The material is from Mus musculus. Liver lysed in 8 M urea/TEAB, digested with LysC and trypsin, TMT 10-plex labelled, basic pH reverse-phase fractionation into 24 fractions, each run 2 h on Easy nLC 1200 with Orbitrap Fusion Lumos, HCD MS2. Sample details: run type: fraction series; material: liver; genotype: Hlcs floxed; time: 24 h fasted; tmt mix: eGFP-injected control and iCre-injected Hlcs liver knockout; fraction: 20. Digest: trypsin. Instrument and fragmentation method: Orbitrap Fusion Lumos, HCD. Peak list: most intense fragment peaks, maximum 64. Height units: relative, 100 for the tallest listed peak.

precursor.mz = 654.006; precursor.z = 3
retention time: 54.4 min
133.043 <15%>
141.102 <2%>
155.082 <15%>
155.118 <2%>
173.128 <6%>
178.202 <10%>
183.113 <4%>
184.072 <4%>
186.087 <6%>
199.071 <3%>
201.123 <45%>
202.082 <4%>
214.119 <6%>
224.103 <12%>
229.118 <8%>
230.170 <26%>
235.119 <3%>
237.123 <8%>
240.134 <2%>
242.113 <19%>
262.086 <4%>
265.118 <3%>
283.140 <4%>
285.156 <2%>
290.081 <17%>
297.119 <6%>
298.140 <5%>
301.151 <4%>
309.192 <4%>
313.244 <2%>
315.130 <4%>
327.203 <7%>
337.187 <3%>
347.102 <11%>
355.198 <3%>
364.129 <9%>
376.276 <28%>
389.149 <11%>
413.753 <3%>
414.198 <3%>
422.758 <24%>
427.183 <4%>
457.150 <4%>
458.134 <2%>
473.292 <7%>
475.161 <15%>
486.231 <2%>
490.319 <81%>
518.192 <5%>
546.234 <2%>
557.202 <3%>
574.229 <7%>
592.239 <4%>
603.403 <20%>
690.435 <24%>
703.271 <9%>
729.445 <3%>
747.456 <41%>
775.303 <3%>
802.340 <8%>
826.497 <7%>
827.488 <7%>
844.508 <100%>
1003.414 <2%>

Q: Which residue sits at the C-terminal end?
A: The residue is lysine (K).

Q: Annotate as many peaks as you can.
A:
mz,ion
133.04,imm. C(cam)
155.08,internal-PG
184.07,internal-NS-H2O
186.09,internal-GQ
201.12,a2+
202.08,internal-NS
214.12,internal-VN
224.10,internal-PGS-H2O
229.12,b2+
230.17,cleaved tag
242.11,internal-PGS
262.09,internal-C(+57.02)E-CO
283.14,internal-VNS-H2O
285.16,internal-GQV
290.08,internal-C(+57.02)E
297.12,internal-EGQ-H2O
301.15,internal-VNS
315.13,internal-EGQ
347.10,internal-C(+57.02)EG
355.20,internal-SLPG
376.28,y1+
389.15,b3+
413.75,y6-H2O++
414.20,internal-EGQV
422.76,y6++
473.29,y2-NH3+
475.16,internal-C(+57.02)EGQ
490.32,y2+
518.19,b4+
557.20,b5-H2O+
603.40,y3+
690.44,y4+
703.27,b6+
729.45,y5-H2O+
747.46,y5+
802.34,b7+
826.50,y6-H2O+
827.49,y6-NH3+
844.51,y6+
1003.41,b9+

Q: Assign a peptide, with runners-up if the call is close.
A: DIC(+57.02)EGQVNSLPGSINK(+229.16)
Estimated probability: 0.99

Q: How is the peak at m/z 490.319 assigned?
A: Peak at m/z 490.319, assigned y2+: the last 2 residues (NK), charge 1+.

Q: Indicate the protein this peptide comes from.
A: Complement C3 (C3, P01027), residues 1156 to 1171.

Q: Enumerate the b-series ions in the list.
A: b2, b3, b4, b6, b7 and b9.